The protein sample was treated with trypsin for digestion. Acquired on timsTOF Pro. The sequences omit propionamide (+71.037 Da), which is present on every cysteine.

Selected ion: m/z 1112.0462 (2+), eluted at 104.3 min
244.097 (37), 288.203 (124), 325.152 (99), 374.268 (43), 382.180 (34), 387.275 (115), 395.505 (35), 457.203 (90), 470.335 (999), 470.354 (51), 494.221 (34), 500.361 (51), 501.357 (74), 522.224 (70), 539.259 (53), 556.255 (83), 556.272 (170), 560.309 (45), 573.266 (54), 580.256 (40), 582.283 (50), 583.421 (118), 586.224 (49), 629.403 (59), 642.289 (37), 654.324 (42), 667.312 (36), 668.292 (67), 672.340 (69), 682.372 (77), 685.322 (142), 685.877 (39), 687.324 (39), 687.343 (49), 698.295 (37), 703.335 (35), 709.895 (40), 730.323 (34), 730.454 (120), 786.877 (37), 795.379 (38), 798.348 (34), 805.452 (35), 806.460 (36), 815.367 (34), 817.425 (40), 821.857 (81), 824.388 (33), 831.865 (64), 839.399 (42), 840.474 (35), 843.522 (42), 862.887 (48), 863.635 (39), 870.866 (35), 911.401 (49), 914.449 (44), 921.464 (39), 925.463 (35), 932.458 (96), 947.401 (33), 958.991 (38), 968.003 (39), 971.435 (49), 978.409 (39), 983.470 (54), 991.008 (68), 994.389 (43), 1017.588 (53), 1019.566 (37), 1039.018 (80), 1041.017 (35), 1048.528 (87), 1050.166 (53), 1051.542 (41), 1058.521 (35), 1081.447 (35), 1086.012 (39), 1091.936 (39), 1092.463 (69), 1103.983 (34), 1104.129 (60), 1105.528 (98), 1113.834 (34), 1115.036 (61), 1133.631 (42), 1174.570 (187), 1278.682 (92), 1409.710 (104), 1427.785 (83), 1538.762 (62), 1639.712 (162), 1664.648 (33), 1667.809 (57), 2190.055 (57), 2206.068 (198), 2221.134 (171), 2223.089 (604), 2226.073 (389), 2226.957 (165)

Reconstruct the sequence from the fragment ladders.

Given a precursor m/z of 1112.0462 and a charge of 2+, the neutral mass equals 2222.078 Da.

y ions in order from the C-terminus, measured from water plus a proton (19.018):
y2 288.203: +269.185 = tentatively L/I + R, order unknown
y3 387.275: +99.072 = V
y4 500.361: +113.086 = L/I
y5 629.403: +129.042 = E
y6 730.454: +101.051 = T
y7 843.522: +113.068 = L/I
y8 1017.588: +174.066 = C(+71.04)
y10 1278.682: +261.094 = tentatively C(+71.04) + S, or F + N, or M(+15.99) + N, order unknown
y11 1409.710: +131.028 = M
y12 1538.762: +129.052 = E
y13 1667.809: +129.047 = E
MH+ - last y ion: 555.28 = a gap, not read here

The b ladder begins at 1.007 (a proton) and is read from the N-terminus:
b2 244.097: +243.090 = tentatively D + Q, or E + N, or G + W, order unknown
b4 457.203: +213.106 = tentatively G + R, or N + V, order unknown
b5 556.272: +99.069 = V
b6 685.322: +129.050 = E
b(n) 1092.463: +407.141 = a gap, not read here

Joining the ladders at b 1092.463 and y 1278.682: 147.05 = F
Joining the ladders at b 1092.463 and y 1017.588: 114.04 = N

So far the sequence reads {243.090}{213.106}VEEMFNCLTELV{269.185}, with masses in place of the unread parts. I and L are not distinguished.

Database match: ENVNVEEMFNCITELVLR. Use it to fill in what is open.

243.090: EN, 243.086 by calculation
213.106: VN, 213.111 by calculation
269.185: LR, 269.185 by calculation
The whole peptide comes to 2222.071 Da, against 2222.078 measured.

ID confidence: 0.99
Annotation: 244.097 is b2; 288.203 is y2; 325.152 is b3-H2O; 387.275 is y3; 457.203 is b4; 500.361 is y4; 556.272 is b5; 629.403 is y5; 667.312 is b6-H2O; 668.292 is b6-NH3; 685.322 is b6; 730.454 is y6; 843.522 is y7; 932.458 is y15-NH3(2+); 1017.588 is y8; 1039.018 is y17-NH3(2+); 1092.463 is b9; 1278.682 is y10; 1409.710 is y11; 1538.762 is y12; 1667.809 is y13; 2223.089 is precursor